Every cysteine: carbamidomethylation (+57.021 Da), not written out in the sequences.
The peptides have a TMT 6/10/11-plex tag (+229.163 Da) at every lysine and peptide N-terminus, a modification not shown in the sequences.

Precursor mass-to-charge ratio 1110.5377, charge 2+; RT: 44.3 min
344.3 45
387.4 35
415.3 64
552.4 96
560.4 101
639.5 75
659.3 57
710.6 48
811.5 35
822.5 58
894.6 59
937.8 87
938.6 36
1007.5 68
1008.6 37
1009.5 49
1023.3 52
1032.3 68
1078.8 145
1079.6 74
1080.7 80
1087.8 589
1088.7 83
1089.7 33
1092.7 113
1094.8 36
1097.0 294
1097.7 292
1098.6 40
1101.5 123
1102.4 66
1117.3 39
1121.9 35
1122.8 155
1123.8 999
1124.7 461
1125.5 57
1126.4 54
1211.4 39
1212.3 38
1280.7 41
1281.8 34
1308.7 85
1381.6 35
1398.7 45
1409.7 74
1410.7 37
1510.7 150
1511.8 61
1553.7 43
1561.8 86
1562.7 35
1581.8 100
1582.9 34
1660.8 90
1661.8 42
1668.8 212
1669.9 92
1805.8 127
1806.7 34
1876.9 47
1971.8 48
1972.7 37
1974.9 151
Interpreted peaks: 560.4 y6, 659.3 y7, 822.5 y8, 1007.5 y10, 1308.7 y12, 1409.7 y13, 1510.7 y14, 1581.8 y15, 1668.8 y16, 1805.8 y17, 1876.9 y18, 344.3 b1, 415.3 b2, 552.4 b3, 639.5 b4, 710.6 b5, 811.5 b6, 1098.6 b8, 1398.7 b11, 1561.8 b12, 1660.8 b13, 1974.9 b17, 894.6 b7-18, 1080.7 b8-18, 1381.6 b11-17, 387.4 a2, 1101.5 precursor-18(2+), 1008.6 y10+i, 1410.7 y13+i, 1511.8 y14+i, 1562.7 b12+i, 1582.9 y15+i, 1661.8 b13+i, 1669.9 y16+i, 1806.7 y17+i
Putative IDs: {"NAHSATTWS[Formyl]GQYVGGAEAR": "fairly confident"}
Mods: formylation on S9 | Molecular formula: C92[13C]4H143N28[15N]O32 | Calculated monoisotopic mass: 2219.0558 Da | Precursor error: +2.3 ppm | Explained intensity: 38% | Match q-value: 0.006 | Organism: Streptomyces avidinii | Order taken from the database: G10-Q11, G14-E17, A18-R19

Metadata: This sample is of Mus musculus origin. Conditions of this sample: strain: CL4 TCR transgenic BALB/c; material: CD8+ cytotoxic T cells; medium: IL-2 medium; extract: streptavidin pull-down of APEX2 biotinylated proteins. Proteins were digested with trypsin. Recorded with CID fragmentation (instrument: Orbitrap Fusion). MS2 resolution: low (0.5 m/z tolerance).